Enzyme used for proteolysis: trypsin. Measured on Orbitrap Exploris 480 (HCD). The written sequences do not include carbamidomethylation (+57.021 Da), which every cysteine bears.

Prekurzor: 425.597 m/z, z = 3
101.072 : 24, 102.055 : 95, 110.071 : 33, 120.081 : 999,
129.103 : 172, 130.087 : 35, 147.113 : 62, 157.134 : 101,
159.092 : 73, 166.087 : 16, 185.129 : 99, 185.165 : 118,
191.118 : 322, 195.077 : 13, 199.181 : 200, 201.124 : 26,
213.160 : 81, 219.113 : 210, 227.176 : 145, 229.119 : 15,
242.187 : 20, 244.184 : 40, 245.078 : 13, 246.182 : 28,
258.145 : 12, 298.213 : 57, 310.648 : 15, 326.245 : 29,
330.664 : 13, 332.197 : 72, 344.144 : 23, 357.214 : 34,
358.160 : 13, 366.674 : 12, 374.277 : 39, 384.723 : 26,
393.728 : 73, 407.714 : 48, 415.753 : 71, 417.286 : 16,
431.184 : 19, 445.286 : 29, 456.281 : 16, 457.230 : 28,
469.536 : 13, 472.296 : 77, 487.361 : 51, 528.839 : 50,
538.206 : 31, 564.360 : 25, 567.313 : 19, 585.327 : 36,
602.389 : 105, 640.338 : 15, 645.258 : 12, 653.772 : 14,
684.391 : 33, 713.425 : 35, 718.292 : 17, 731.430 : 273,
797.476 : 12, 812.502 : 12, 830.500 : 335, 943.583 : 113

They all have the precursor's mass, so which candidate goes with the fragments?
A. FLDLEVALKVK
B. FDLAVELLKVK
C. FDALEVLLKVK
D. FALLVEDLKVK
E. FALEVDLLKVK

Chosen: D (FALLVEDLKVK). A count of matched b and y ions gives 6 for A, 6 for B, 6 for C, 16 for D and 11 for E.

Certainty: near certain
Annotated peaks:
102.055  imm E
120.081  imm F
129.103  y1-H2O+
130.087  y1-NH3+
147.113  y1+
157.134  internal-AL-CO
185.129  internal-AL
185.165  internal-LV-CO
191.118  a2+
199.181  internal-LL-CO
201.124  internal-VE-CO
213.160  internal-LV
219.113  b2+
227.176  internal-LL
229.119  internal-VE
242.187  internal-LK
244.184  y4++
245.078  internal-ED
246.182  y2+
298.213  internal-ALL
326.245  internal-LLV
332.197  b3+
344.144  internal-VED
357.214  y6-H2O++
358.160  internal-EDL
374.277  y3+
415.753  y7++
417.286  a4+
445.286  b4+
456.281  internal-DLKV
457.230  internal-LVED
472.296  y8++
487.361  y4+
528.839  y9++
564.360  y10++
602.389  y5+
713.425  y6-H2O+
731.430  y6+
830.500  y7+
943.583  y8+